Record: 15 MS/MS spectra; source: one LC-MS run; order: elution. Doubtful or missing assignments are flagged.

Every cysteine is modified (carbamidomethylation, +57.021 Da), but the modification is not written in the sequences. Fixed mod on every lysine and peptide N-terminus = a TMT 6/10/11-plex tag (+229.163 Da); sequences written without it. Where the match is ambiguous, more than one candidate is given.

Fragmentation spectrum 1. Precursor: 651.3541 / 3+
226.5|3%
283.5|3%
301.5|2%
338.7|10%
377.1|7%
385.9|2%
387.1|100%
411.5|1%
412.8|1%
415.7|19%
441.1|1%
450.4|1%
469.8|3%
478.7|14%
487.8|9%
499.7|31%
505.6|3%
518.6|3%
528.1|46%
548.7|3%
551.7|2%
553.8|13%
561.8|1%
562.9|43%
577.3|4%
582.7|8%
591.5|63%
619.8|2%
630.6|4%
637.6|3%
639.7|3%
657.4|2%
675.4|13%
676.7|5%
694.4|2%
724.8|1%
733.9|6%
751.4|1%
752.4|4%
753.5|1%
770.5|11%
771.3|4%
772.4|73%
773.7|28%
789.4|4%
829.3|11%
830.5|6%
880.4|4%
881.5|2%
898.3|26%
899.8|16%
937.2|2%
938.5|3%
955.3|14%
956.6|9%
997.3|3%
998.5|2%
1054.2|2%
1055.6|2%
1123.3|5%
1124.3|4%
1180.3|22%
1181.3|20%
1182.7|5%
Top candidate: AGEP(+15.99)GLQGPAGPP(+15.99)GEK [70%]
Fragment assignments: y5^2+ (387.1), y6^2+ (415.7), b8^2+ (478.7), y8^2+ (499.7), y9^2+ (528.1), y4 (675.4), b6-H2O (752.4), b6-H2O isotope (753.5), b6 (770.5), b6 isotope (771.3), y5 (772.4), y6 (829.3), b7-H2O (880.4), b7-H2O isotope (881.5), b7 (898.3), b8 (955.3), y8 (997.3), b11 (1180.3), b11 isotope (1181.3)

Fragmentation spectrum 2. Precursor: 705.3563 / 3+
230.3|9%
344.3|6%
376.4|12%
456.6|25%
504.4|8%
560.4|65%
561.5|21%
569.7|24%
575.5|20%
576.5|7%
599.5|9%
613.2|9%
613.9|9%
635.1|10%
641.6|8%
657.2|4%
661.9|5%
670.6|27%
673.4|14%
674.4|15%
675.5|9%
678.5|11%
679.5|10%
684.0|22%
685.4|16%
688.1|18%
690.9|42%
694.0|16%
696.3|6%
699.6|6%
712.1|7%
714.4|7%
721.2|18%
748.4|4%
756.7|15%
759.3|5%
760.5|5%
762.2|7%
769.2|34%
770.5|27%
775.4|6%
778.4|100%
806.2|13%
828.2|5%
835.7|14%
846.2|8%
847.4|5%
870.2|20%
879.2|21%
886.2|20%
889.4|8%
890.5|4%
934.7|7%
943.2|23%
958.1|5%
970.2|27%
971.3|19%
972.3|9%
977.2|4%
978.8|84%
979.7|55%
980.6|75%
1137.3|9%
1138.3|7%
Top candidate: NTDQASMPENTVAQK with a sodium ion in place of a proton (+21.982 Da); the site is not settled [90%]
Taxon: Homo sapiens
Fragment assignments: b1 (344.3), y1 (376.4), y2 (504.4), b3 (560.4), b3 isotope (561.5), y8^2+ (569.7), y3 (575.5), y3 isotope (576.5), b9^2+ (613.2), y9^2+ (635.1), b10^2+ (670.6), y4 (674.4), y4 isotope (675.5), y10^2+ (678.5), parent-H2O^3+ (699.6), b11^2+ (721.2), b5 (759.3), b12^2+ (770.5), y5 (775.4), y12^2+ (778.4), b13^2+ (806.2), y13^2+ (835.7), b14^2+ (870.2), y14^2+ (886.2), y6 (889.4), y6 isotope (890.5)

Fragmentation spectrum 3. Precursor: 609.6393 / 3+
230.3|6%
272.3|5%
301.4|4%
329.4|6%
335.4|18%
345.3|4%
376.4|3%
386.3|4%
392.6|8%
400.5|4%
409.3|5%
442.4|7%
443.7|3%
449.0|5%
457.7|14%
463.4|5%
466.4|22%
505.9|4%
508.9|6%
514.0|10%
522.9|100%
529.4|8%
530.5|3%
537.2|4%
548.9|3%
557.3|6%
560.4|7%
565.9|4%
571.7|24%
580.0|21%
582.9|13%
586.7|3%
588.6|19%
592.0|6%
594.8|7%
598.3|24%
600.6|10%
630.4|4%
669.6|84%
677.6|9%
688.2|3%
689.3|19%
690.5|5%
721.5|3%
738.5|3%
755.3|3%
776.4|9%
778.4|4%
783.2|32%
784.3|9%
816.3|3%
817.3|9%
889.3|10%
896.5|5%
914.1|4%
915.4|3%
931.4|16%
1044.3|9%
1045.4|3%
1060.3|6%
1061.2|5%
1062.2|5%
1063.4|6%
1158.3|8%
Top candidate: GLCEQNLNPDANPR [99%]
Error: +0.9 ppm
Explained intensity: 59%
Taxon: Homo sapiens
Fragment assignments: y2 (272.3), y6^2+ (335.4), y3 (386.3), y8^2+ (449.0), b6^2+ (466.4), y9^2+ (505.9), b7-H2O^2+ (514.0), b7^2+ (522.9), b3 (560.4), b8^2+ (580.0), y6 (669.6), b4 (689.3), b4 isotope (690.5), b11^2+ (721.5), b12^2+ (778.4), y7 (783.2), y7 isotope (784.3), b5 (817.3), y8 (896.5), b6 (931.4), b7 (1044.3), b7 isotope (1045.4), b8 (1158.3)

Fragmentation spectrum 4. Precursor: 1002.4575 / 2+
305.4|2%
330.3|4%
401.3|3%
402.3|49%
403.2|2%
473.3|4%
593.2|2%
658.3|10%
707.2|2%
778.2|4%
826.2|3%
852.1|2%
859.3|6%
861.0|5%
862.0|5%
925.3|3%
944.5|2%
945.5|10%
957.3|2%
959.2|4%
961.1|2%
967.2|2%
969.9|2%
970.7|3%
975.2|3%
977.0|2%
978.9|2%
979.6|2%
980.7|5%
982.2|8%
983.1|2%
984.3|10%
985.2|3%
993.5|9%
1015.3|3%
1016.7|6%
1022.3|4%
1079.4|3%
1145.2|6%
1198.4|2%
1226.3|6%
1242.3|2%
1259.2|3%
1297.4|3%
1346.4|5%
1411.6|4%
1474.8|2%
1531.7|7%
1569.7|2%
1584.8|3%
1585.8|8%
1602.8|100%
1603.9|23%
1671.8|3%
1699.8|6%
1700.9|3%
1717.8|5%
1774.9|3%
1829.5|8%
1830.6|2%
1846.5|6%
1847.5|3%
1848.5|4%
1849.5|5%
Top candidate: GN(+0.98)AGQSNYGFANSAMER [95%]
Error: -0.1 ppm
Explained intensity: 65%
Taxon: Homo sapiens
Fragment assignments: b2 (402.3), b2 isotope (403.2), b3 (473.3), y5 (593.2), b5 (658.3), y6 (707.2), y7 (778.2), b7 (859.3), y8 (925.3), y9 (982.2), y9 isotope (983.1), parent-H2O^2+ (993.5), b8 (1022.3), b9 (1079.4), y10 (1145.2), b10 (1226.3), y11 (1259.2), b11 (1297.4), y12 (1346.4), b12 (1411.6), y15 (1602.8), y15 isotope (1603.9), b16 (1829.5), b16 isotope (1830.6)

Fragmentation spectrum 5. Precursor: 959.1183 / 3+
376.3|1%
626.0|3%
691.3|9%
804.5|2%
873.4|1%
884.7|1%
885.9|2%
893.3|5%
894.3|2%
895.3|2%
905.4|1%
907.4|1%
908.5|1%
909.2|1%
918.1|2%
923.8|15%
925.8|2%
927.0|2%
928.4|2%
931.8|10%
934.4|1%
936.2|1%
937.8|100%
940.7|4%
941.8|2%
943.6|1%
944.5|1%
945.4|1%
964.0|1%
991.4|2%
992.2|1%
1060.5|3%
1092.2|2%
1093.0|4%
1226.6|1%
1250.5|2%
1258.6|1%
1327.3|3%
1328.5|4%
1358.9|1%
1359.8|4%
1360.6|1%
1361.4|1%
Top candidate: ECGDLCPGTM(+15.99)EEKPMCEK at M+1 [45%]; else ECGDLCP(+15.99)GTMEEKPMCEK at M+1 [35%]
The site of the modification is ambiguous.
Taxon: Homo sapiens
Fragment assignments under the best match: y6^2+ (626.0), b4 or y13^3+ (691.3), y5 (893.3), y5 isotope (894.3), y14^2+ (1093.0)

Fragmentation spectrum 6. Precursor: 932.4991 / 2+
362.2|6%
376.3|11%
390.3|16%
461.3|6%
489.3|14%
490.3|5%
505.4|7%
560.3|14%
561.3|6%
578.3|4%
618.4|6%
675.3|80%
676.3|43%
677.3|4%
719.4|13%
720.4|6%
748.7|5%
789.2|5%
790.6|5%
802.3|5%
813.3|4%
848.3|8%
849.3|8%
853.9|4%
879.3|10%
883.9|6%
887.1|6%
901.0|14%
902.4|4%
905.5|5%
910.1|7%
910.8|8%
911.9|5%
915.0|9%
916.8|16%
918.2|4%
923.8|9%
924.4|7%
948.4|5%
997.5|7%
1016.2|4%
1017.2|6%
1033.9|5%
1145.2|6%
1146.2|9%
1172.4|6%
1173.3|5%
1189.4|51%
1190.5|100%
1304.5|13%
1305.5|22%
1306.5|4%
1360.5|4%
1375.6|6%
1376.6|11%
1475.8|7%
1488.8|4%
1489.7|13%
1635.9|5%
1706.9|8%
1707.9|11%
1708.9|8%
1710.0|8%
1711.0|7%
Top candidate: CVAN(+0.98)NQVETLEK [95%]
Error: +1.2 ppm
Explained intensity: 45%
Taxon: Homo sapiens
Fragment assignments: a1 (362.2), y1 (376.3), b1 (390.3), a2 (461.3), b2 (489.3), b2 isotope (490.3), y2 (505.4), b3 (560.3), b3 isotope (561.3), y3 (618.4), b4 (675.3), b4 isotope (676.3), y4 (719.4), y4 isotope (720.4), b5 (789.2), y5 (848.3), parent-H2O^2+ (923.8), y8 (1189.4), y9 (1304.5), y10 (1375.6), b11 (1488.8)

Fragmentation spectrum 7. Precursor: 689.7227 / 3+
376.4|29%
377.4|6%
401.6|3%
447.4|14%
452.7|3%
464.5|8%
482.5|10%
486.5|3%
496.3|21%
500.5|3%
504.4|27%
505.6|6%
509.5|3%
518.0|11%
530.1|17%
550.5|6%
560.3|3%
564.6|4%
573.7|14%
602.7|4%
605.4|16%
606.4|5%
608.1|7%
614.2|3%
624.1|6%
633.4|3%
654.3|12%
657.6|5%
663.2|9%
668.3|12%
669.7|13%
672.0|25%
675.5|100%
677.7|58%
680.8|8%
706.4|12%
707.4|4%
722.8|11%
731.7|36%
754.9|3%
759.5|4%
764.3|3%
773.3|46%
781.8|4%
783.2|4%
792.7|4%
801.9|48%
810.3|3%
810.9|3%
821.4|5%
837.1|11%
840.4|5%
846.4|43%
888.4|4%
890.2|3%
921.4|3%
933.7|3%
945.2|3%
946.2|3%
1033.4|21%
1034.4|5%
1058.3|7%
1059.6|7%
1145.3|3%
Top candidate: GNVSTISGLSSQTTGAK at M+1 [99%]
Explained intensity: 36%
Taxon: Homo sapiens
Fragment assignments: y1 (376.4), y1 isotope (377.4), y2 (447.4), b3 (500.5), y3 (504.4), y3 isotope (505.6), b9^2+ (530.1), b10^2+ (573.7), y4 (605.4), y4 isotope (606.4), y11^2+ (633.4), b12-H2O^2+ (672.0), y5 (706.4), y5 isotope (707.4), b13-H2O^2+ (722.8), b13^2+ (731.7), b16-H2O^2+ (837.1), b16^2+ (846.4)

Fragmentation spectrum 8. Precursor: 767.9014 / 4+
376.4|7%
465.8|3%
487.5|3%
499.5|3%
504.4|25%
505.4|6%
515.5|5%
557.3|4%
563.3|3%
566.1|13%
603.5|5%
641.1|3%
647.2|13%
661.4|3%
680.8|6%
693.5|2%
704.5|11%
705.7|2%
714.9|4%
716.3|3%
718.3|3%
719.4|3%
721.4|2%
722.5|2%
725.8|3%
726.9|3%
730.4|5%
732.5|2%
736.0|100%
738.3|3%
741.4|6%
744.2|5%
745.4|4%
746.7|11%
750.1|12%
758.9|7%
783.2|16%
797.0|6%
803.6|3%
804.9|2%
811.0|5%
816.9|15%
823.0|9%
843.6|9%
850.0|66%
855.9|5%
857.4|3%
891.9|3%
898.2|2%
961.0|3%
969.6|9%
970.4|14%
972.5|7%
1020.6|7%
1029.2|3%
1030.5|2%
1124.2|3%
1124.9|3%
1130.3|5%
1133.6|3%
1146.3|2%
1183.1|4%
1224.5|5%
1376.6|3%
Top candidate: DSTQTPAVTPQSQPATTDSTVTVQK + a sodium ion in place of a proton (+21.982 Da) (site open) [40%]
Fragment assignments: y1 (376.4), y2 (504.4), b9^2+ (566.1), y3 (603.5), b4 (661.4), y4 (704.5), y4 isotope (705.7), y12^2+ (750.1), y5 (803.6), y14^2+ (857.4), y16^2+ (970.4), y17^2+ (1020.6), b20^2+ (1133.6), b21^2+ (1183.1)

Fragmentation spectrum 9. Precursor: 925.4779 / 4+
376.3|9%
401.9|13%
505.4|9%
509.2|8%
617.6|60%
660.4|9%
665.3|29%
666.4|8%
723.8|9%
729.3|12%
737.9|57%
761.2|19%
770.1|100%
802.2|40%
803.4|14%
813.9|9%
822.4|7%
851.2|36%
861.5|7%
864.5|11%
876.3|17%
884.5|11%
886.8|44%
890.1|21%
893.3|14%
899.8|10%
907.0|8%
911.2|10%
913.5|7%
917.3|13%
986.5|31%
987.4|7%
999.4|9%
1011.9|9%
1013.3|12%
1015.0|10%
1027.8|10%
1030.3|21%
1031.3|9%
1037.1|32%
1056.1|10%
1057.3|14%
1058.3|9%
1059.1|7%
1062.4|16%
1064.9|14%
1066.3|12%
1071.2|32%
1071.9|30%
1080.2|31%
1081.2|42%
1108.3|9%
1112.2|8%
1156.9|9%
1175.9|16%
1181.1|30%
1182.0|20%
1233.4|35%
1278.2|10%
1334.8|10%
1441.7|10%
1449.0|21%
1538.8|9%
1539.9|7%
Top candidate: STLESEKPGSPEAAETSPPSNIIDHCEK at M+1 [99%]
Explained intensity: 63%
Taxon: Homo sapiens
Fragment assignments: y1 (376.3), y4^2+ (401.9), y2 (505.4), b7^2+ (617.6), b4 (660.4), y3 (665.3), y3 isotope (666.4), b5-H2O (729.3), b10^2+ (737.9), y11^2+ (770.1), y4 (802.2), y4 isotope (803.4), y21^3+ (822.4), b12^2+ (851.2), b6 (876.3), b13^2+ (886.8), y5 (917.3), b15^2+ (986.5), y16^2+ (999.4), b25^3+ (1011.9), y6-NH3 or y24^3+ (1013.3), y6 (1030.3), y6 isotope (1031.3), b16^2+ (1037.1), b17^2+ (1080.2), b27^3+ (1108.3), y18^2+ (1112.2), b7 or y21^2+ (1233.4), b21^2+ (1278.2), b22^2+ (1334.8), y10 (1441.7), b24^2+ (1449.0), y11 (1538.8), y11 isotope (1539.9)

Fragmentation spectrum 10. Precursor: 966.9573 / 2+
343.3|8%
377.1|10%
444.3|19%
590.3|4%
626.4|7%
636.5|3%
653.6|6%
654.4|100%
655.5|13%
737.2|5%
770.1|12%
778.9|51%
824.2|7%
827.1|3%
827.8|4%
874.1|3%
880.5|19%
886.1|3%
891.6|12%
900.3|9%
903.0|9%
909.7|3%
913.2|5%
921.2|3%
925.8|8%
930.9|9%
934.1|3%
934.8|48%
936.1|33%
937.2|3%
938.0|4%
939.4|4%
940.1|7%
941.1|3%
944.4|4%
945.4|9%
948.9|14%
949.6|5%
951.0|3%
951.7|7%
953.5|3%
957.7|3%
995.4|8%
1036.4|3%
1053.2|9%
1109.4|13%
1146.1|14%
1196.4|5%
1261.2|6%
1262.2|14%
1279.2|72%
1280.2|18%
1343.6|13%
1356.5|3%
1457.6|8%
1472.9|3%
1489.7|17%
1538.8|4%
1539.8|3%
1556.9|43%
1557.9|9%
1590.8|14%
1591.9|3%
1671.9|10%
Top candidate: LTPLPEDNSM(+15.99)NVDQD [99%]
Error: +0.8 ppm
Explained intensity: 57%
Taxon: Homo sapiens
Fragment assignments: b1 (343.3), y3 (377.1), b2 (444.3), y5 (590.3), a4 (626.4), b4-H2O (636.5), b4 (654.4), b4 isotope (655.5), y6 (737.2), y7 (824.2), b6 (880.5), y8-NH3 (921.2), b7 (995.4), y9-NH3 (1036.4), y9 (1053.2), b8 (1109.4), y11 (1279.2), y11 isotope (1280.2), b10 (1343.6), b11 (1457.6), y13 (1489.7), b12-H2O (1538.8), b12 (1556.9), b12 isotope (1557.9), y14 (1590.8), y14 isotope (1591.9), b13 (1671.9)

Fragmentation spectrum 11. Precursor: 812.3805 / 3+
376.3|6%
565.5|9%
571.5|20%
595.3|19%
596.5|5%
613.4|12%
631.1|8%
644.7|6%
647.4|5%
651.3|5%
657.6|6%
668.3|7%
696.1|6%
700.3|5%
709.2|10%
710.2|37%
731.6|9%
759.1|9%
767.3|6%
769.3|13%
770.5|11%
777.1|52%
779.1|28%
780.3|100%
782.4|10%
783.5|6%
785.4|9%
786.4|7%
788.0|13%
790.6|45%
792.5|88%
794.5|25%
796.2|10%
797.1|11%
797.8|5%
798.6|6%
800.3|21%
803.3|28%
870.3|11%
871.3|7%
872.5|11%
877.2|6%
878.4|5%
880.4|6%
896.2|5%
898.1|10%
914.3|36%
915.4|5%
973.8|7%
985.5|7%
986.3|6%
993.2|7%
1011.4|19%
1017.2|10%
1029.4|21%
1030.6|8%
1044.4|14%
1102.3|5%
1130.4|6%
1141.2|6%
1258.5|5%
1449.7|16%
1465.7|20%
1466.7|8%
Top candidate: HWDQDDDFEFTGSHLTVR at M+1 [75%]
Fragment assignments: b7^2+ (571.5), b8^2+ (644.7), y11^2+ (647.4), b3 (668.3), b9-H2O^2+ (700.3), b9^2+ (709.2), y7 (769.3), b4 (796.2), y8 (870.3), y8 isotope (871.3), b14^2+ (973.8), b17^2+ (1130.4)

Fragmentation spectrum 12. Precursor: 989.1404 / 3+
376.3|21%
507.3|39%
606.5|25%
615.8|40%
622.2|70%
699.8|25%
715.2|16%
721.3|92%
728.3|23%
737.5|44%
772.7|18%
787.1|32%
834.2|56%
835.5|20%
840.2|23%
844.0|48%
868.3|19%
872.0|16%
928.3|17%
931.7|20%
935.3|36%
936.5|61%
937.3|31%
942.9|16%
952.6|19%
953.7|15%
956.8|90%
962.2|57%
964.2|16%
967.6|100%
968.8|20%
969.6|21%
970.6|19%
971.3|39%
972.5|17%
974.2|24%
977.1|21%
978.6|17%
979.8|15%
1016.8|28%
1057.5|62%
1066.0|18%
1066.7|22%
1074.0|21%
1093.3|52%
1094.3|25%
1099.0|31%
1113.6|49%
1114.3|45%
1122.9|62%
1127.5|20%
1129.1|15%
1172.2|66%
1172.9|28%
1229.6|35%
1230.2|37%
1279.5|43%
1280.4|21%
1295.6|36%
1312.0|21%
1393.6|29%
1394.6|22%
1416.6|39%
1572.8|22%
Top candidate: HTQEN(+0.98)CETWGVNGETGTLVDMK [80%]; else HTQ(+0.98)ENCETWGVNGETGTLVDMK [15%]
The site of the modification is ambiguous.
Taxon: Homo sapiens
Fragment assignments under the best match: y1 (376.3), y2 (507.3), b8^2+ (615.8), y3 (622.2), y4 (721.3), b11^2+ (787.1), y5 (834.2), b5 (840.2), b12^2+ (844.0), y14^2+ (868.3), y6 (935.3), b14^2+ (936.5), b17-H2O^2+ (1057.5), b17^2+ (1066.7), y8 (1093.3), y8 isotope (1094.3), b18^2+ (1122.9), b19^2+ (1172.2), b8 or b20^2+ (1230.2), y10 (1279.5), y10 isotope (1280.4), b21^2+ (1295.6), y11 (1393.6), y11 isotope (1394.6), b9 (1416.6), b11 (1572.8)

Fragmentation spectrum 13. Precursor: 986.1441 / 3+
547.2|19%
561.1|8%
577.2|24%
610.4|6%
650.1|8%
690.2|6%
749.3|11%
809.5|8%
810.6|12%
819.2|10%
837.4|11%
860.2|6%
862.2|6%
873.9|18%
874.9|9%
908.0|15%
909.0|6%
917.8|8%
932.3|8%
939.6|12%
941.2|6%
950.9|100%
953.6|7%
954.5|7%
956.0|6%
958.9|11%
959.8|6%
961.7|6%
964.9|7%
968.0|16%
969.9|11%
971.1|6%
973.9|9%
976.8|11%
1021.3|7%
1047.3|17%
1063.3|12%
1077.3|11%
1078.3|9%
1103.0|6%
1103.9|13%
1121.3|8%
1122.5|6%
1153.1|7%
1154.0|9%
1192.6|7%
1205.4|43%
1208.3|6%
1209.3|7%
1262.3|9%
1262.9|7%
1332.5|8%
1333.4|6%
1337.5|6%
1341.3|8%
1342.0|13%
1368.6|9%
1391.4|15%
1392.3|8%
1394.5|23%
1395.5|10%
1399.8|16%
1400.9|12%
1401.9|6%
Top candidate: SDDSSRNEVISAQQMSQIVSCEVR at M+2 [65%]; else SDDSSRNEVISAQQMSQ(+0.98)IVSCEVR at M+1 [30%]
Deamidation and a 13C precursor both add about 1 Da.
Taxon: Homo sapiens
Fragment assignments under the best match: b3 (547.2), b8^2+ (561.1), b9^2+ (610.4), y5 (650.1), y6 (749.3), b14^2+ (873.9), y16^2+ (917.8), b15^2+ (939.6), b17^2+ (1047.3), y9 (1077.3), y9 isotope (1078.3), b18^2+ (1103.9), b19^2+ (1153.1), y22^2+ (1262.3), b10 (1332.5), b10 isotope (1333.4), b22^2+ (1341.3)

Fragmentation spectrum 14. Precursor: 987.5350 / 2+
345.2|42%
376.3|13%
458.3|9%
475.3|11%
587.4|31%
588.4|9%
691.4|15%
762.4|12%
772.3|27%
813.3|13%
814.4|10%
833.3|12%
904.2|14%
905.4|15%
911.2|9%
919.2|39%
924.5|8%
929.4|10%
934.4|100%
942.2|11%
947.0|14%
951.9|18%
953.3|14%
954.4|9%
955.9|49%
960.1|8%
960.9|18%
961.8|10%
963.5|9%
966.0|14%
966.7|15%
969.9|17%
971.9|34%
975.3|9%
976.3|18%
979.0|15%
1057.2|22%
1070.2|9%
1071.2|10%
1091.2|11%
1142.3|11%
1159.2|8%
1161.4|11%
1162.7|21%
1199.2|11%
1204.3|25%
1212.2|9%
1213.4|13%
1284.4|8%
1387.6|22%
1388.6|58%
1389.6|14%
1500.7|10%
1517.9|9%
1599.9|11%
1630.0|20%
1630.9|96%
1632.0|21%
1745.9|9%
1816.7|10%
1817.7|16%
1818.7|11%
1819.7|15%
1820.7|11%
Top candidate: N(+0.98)LEPEWAAAASEVK [99%]
Error: +2.2 ppm
Explained intensity: 18%
Taxon: Homo sapiens
Fragment assignments: b1 (345.2), y1 (376.3), b2 (458.3), y2 (475.3), b3 (587.4), b3 isotope (588.4), y4 (691.4), y5 (762.4), b5 (813.3), y6 (833.3), y11 (1387.6), y13 (1630.0)

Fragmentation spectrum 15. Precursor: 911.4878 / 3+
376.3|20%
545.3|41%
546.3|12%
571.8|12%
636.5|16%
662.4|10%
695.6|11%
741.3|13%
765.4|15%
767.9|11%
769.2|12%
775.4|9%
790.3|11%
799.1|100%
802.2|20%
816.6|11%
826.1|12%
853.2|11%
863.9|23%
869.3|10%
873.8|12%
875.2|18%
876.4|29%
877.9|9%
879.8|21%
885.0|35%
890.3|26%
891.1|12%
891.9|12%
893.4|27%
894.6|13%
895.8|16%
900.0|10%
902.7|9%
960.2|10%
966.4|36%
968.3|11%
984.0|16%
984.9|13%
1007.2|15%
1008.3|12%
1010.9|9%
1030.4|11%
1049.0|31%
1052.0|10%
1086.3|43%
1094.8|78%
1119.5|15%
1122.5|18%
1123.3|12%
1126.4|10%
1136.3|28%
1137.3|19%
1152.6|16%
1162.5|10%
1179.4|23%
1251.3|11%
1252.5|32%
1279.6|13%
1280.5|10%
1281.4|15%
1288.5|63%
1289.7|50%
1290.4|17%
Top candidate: SLDQEIARPLEN(+0.98)ENQEFLK [90%]; else SLDQEIARPLENEN(+0.98)QEFLK [5%]
The site of the modification is ambiguous.
Error: -0.7 ppm
Explained intensity: 37%
Taxon: Homo sapiens
Fragment assignments under the best match: y1 (376.3), b3 (545.3), b3 isotope (546.3), b8^2+ (571.8), y3 (636.5), b11^2+ (741.3), y4 (765.4), b12^2+ (799.1), b5 (802.2), y12^2+ (873.8), y5 (893.4), y14^2+ (966.4), y15^2+ (1030.4), b16^2+ (1049.0), y16^2+ (1094.8), y7-NH3 (1119.5), b17^2+ (1122.5)

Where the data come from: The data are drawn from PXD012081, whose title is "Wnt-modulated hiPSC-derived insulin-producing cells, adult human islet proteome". The sample originates from Homo sapiens. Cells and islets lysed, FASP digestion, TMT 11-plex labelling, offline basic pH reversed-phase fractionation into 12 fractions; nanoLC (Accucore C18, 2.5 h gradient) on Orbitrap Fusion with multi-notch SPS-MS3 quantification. The sample: run type: fraction series; material: hiPSC-derived pancreatic endocrine cells and adult pancreatic islets (mixed in TMT pool); extract: basic pH reversed-phase peptide fraction. Protein cleavage by trypsin. Tandem mass spectra were obtained on Orbitrap Fusion by means of CID fragmentation. Low-resolution MS/MS; allow 0.5 m/z on fragment masses.